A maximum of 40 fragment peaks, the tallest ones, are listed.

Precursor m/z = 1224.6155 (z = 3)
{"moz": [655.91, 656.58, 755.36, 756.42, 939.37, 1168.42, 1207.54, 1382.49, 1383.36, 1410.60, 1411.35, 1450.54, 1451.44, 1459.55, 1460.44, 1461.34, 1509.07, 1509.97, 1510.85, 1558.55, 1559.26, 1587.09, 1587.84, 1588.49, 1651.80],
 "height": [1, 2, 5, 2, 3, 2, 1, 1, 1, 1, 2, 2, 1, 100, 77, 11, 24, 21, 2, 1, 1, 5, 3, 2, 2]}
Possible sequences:
1) AAVEEGVVPGGGSTLIEVAMYLDTIDTSKLSYEEK - 60%
Marked peaks: 1459.55 -> y27++; 1509.07 -> y28++ or b30++; 1587.09 -> y30++; 755.36 -> b8; 756.42 -> b8 isotope

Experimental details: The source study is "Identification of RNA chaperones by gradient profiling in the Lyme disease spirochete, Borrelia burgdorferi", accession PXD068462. In terms of species, the sample is from Borreliella burgdorferi. Cell lysate separated on 10-40% glycerol gradient into 20 fractions; filter-aided SDS/urea digestion with trypsin, C18 desalting; nanoAcquity BEH C18 nanoLC, LTQ Orbitrap Velos, top-10 data-dependent CID, label-free. Cleaved with trypsin. Fragment spectra were generated by CID and measured on LTQ Orbitrap Velos. Expect fragment mass errors of up to 0.5 m/z.